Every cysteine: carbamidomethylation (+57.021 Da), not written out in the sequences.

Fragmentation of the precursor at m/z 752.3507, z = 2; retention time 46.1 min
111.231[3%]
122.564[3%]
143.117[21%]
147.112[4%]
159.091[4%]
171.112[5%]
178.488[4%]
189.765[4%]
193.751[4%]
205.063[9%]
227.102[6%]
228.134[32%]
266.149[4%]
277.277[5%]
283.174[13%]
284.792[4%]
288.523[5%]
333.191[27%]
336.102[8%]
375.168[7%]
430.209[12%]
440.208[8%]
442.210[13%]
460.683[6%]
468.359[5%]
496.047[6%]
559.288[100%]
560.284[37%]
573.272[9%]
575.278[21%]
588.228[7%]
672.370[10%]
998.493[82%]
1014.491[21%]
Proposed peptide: GIGM[Oxidation]MPNDIPEWK
Confidence: 55%
Other possibilities: GIGMM[Oxidation]PNDIPEWK, 45%
Species: Homo sapiens
Ions assigned under the best match:
111.231[3%] [?]
122.564[3%] [?]
143.117[21%] [a2]
147.112[4%] [y1]
159.091[4%] [immonium W]
171.112[5%] [b2]
178.488[4%] [?]
189.765[4%] [?]
193.751[4%] [?]
205.063[9%] [GM[Oxidation] internal]
227.102[6%] [PE internal]
228.134[32%] [b3]
266.149[4%] [?]
277.277[5%] [?]
283.174[13%] [?]
284.792[4%] [?]
288.523[5%] [?]
333.191[27%] [y2]
336.102[8%] [GM[Oxidation]M internal]
375.168[7%] [b4]
430.209[12%] [?]
440.208[8%] [?]
442.210[13%] [b5-CH4SO]
460.683[6%] [?]
468.359[5%] [?]
496.047[6%] [?]
559.288[100%] [y4]
560.284[37%] [?]
573.272[9%] [?]
575.278[21%] [?]
588.228[7%] [?]
672.370[10%] [y5]
998.493[82%] [y8]
1014.491[21%] [?]

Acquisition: This sample is of Homo sapiens origin. Enzyme used for proteolysis: trypsin. Fragmentation mode: HCD.